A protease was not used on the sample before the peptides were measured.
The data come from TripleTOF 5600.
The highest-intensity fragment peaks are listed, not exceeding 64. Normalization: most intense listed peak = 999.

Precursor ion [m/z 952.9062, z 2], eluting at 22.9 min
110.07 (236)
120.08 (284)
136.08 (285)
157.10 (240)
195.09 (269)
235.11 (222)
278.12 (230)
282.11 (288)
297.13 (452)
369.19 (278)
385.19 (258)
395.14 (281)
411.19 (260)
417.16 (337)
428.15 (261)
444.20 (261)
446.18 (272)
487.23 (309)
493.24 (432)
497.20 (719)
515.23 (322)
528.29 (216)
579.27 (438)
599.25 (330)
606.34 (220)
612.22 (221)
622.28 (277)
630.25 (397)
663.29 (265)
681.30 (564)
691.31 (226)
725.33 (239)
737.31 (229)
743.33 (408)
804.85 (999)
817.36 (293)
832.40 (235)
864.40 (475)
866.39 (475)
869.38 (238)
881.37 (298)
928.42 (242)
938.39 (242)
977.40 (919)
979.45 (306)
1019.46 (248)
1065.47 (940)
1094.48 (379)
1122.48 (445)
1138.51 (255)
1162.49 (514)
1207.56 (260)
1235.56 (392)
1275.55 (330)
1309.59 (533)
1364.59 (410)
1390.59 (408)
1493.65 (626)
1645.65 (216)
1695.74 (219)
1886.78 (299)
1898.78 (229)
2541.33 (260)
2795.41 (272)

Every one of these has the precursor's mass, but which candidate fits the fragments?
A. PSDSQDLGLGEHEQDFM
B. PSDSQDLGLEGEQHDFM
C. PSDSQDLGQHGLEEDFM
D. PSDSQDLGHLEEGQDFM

Choice C, PSDSQDLGQHGLEEDFM.

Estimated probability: 99%
Peak assignments:
ion	m/z
H immonium	110.07
F immonium	120.08
a2+	157.10
b3-H2O+	282.11
y2+	297.13
b5-H2O+	497.20
b6-H2O+	612.22
b6+	630.25
b7-H2O+	725.33
b7+	743.33
b15++	804.85
b16-H2O++	869.38
b9+	928.42
y8+	977.40
b10+	1065.47
a11+	1094.48
b11+	1122.48
y10+	1162.49
a12+	1207.56
b12+	1235.56
y11+	1275.55
b13+	1364.59
y12+	1390.59
b14+	1493.65